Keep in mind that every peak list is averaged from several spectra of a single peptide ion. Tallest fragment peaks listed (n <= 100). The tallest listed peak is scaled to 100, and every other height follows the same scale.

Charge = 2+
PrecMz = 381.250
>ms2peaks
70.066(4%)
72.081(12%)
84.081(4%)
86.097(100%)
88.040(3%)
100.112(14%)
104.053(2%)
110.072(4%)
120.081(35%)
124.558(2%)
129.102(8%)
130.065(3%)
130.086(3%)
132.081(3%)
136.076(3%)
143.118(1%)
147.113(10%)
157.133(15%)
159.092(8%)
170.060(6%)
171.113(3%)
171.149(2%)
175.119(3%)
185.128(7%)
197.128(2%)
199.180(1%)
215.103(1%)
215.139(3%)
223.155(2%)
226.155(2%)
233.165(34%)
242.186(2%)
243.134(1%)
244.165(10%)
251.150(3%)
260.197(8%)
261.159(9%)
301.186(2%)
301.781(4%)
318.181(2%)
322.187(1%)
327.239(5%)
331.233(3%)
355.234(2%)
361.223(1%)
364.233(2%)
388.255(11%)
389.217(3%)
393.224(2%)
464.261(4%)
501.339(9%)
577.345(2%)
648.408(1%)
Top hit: LFIGALK, probability 99%
PTMs: none
Formula: C38H64N8O8
Theoretical neutral mass: 760.4847 Da
Explained intensity: 70%
Taxon: Escherichia coli
Order taken from the database: none
What each peak is: 86.10 = Imm-L/I, 120.08 = Imm-F, 233.17 = a2, 157.13 = AL-CO internal, 388.26 = y4, 147.11 = y1, 501.34 = y5, 261.16 = b2, 260.20 = y2, 129.10 = y1-H2O, 185.13 = AL internal, 84.08 = Imm-K-NH3, 130.09 = y1-NH3, 171.11 = IG internal, 389.22 = FIGA internal, 331.23 = y3, 318.18 = FIG internal, 355.23 = IGAL internal, 242.19 = y2-H2O, 648.41 = y6, 143.12 = IG-CO internal

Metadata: Species of origin: Escherichia coli. Fragmentation | HCD.